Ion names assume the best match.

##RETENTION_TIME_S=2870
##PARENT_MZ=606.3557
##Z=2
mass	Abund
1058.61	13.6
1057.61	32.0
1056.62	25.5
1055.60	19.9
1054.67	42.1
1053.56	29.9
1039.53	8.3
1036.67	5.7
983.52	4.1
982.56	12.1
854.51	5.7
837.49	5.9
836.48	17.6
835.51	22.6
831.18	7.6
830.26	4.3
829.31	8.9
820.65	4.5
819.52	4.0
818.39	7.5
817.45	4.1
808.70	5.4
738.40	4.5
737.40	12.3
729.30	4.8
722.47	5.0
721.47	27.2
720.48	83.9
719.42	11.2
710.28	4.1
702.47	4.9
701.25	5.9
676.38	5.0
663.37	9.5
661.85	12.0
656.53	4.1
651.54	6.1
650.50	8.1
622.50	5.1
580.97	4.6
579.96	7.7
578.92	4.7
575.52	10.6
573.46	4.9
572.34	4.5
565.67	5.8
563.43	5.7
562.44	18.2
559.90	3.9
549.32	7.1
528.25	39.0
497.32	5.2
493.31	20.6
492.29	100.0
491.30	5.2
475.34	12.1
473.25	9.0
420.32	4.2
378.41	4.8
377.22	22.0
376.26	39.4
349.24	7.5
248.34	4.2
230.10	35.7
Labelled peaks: a1 349.24, y1 376.26, b1 377.22, b1 13C 378.41, y2 475.34, b2 492.29, b2 13C 493.31, b3 549.32, y3 562.44, y3 13C 563.43, b4 650.50, y4 663.37, b5-H2O 719.42, y5 720.48, y5 13C 721.47, b5 737.40, b5 13C 738.40, y6-H2O 817.45, y6 835.51, b6 836.48, b6 13C 837.49
First choice: (tmt)-FDGTSVK(tmt)
Estimated probability: 0.99
Molecular formula: C49[13C]8H92N10[15N]2O16
Calculated monoisotopic mass: 1210.6963 Da
Share of listed intensity explained: 50%
Bond coverage: 6 of 6
Source protein: 20 kDa chaperonin, chloroplastic (PECAL_2P28860, A0A8J2WID0)
Protein's organism: Pelagomonas calceolata
Observed mass: 1210.697 Da
Residues whose order the peaks leave open: none

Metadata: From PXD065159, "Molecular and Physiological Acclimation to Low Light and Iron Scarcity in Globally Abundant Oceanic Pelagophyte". The biological source of the sample is Pelagomonas calceolata. The sample: strain: CCMP1756; material: cells; medium: Aquil synthetic seawater; mixed conditions: iron replete, deplete and resupply at high and low light, day and night, plus pooled reference; fraction: 10. The digestion used trypsin. Acquired on LTQ Orbitrap Velos with CID. Fragment masses are of low resolution, good to about 0.5 m/z.